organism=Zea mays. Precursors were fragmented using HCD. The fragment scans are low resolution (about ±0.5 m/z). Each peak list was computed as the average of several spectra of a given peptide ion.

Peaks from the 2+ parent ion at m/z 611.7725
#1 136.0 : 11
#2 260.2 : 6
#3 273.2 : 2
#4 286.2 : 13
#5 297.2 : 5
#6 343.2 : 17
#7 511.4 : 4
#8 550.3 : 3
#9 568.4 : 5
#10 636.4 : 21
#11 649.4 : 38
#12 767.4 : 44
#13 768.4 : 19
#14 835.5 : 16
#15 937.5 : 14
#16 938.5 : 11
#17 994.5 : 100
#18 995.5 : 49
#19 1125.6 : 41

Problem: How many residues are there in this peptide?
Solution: It has 12 residues.

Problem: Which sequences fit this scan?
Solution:
1) PMGGIMSDMGAR (0.99)

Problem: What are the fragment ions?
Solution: 286.2 -> b3; 343.2 -> b4; 636.4 -> y6; 767.4 -> y7; 768.4 -> y7 isotope; 937.5 -> y9; 938.5 -> y9 isotope; 994.5 -> y10; 995.5 -> y10 isotope; 1125.6 -> y11

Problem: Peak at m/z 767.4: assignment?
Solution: m/z 767.4 represents y7, namely the last 7 residues (MSDMGAR), charge 1+.